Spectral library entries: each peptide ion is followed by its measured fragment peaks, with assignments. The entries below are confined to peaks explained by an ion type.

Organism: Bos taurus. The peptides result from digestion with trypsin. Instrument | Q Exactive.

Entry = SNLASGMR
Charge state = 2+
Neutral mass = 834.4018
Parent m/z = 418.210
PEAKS
- 104.054 [12] "imm. M"
- 158.093 [9] "y1-NH3"
- 174.088 [8] "a2"
- 175.120 [71] "y1"
- 185.057 [15] "b2-NH3"
- 202.083 [100] "b2"
- 298.141 [9] "b3-NH3"
- 315.167 [13] "b3"
- 363.182 [11] "y3"
- 433.188 [4] "y4-NH3"
- 450.214 [83] "y4"
- 521.252 [89] "y5"
- 634.336 [57] "y6"
Probability: 98%